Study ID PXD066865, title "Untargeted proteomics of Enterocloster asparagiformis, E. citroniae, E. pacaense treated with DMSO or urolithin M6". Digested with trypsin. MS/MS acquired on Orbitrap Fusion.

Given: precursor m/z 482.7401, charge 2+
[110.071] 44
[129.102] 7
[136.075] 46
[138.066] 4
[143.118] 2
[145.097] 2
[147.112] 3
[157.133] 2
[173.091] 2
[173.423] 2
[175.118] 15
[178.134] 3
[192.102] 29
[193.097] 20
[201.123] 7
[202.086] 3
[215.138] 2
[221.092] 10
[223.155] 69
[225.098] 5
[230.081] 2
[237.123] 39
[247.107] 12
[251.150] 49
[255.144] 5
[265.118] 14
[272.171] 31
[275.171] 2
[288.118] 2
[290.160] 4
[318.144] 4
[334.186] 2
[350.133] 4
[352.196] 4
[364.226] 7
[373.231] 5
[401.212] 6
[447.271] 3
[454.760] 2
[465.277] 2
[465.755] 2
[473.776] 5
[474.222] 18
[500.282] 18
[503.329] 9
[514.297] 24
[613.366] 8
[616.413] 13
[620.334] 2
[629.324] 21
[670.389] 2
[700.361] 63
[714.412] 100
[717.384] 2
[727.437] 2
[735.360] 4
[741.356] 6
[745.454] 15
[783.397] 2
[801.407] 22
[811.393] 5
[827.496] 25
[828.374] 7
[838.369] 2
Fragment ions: y1 +R 175.118; y2 +P 272.171; y3 +E 401.212; y4 +L 514.297; y5 +D 629.324; y6 +A 700.361; y7 +T 801.407; b2 +YT 265.118; y2-NH3 255.144; y7-H2O 783.397; b2-H2O 247.107; b3-H2O 318.144; a2 237.123; parent-NH3 2+ 474.222; int TAD 288.118; imm. Y 136.075
Possible identities:
  YTADLEPR (prob. 99%)
Modified residues: none | Chemical formula: C42H65N11O15 | Intensity explained: 38% | Bond coverage: 7 of 7
Likely also present: HITIPVER (2+, m/z 482.78): b2 251.150; b3 352.196; y4 500.282; y5 613.366; y6 714.412; y7 827.496